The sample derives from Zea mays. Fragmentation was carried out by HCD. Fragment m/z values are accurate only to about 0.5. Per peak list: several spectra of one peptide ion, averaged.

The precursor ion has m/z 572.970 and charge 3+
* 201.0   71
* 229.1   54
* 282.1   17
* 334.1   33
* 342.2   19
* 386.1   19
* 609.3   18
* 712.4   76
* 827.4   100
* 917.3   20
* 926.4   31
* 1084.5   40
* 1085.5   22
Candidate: M[Oxidation]SVTVVGTVDGGRPPTK
Estimated probability: 90%
PTMs: oxidation on M1
Theoretical neutral mass: 1715.8876 Da
Matched intensity: 58%
Cleavages seen: 5 of 16
Residues the ladder does not order: M1-V3, T4-V6, G7-T8, G11-K17
What each peak is:
* 201.0   71 [?]
* 229.1   54 [?]
* 282.1   17 [?]
* 334.1   33 [b(3)]
* 342.2   19 [?]
* 386.1   19 [?]
* 609.3   18 [?]
* 712.4   76 [y(7)]
* 827.4   100 [y(8)]
* 917.3   20 [?]
* 926.4   31 [y(9)]
* 1084.5   40 [y(11)]
* 1085.5   22 [y(11) isotope]